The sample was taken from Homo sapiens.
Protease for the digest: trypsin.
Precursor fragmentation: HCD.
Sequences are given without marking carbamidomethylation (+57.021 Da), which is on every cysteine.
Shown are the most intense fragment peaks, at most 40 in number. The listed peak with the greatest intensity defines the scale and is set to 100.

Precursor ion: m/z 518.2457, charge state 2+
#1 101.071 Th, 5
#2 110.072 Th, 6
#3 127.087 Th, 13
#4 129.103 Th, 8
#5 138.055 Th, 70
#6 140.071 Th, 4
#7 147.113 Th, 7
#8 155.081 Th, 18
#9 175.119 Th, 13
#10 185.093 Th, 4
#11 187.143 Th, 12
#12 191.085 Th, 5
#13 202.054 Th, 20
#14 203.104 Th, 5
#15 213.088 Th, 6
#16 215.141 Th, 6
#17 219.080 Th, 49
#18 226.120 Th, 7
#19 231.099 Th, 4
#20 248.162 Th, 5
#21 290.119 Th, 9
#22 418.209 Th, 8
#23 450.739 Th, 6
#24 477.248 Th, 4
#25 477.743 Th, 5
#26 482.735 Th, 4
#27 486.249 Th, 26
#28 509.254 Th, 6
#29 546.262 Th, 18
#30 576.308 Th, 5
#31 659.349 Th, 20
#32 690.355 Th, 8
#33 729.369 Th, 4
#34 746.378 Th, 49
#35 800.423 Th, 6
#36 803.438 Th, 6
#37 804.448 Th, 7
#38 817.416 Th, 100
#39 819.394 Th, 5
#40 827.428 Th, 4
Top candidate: AM(+15.99)ASLQNER (prob. 99%)
Modified residues: oxidation on M2
Molecular formula: C40H70N14O16S
Monoisotopic mass: 1034.4815 Da
Share of listed intensity explained: 59%
Backbone bonds with an ion: 7 of 8
Protein match: Golgin subfamily B member 1 (GOLGB1, Q14789)
Residues: 2837-2845
Organism: Homo sapiens
Neutral mass: 1034.477 Da
Peaks accounted for: y7 at 817.42, y6 at 746.38, b2 at 219.08, precursor-CH4SO 2+ at 486.25, y5 at 659.35, b2-CH4SO at 155.08, y4 at 546.26, y1 at 175.12, b3 at 290.12, y3 at 418.21, b3-CH4SO at 226.12, immonium Q at 101.07, a2 at 191.09, y8 2+ at 482.74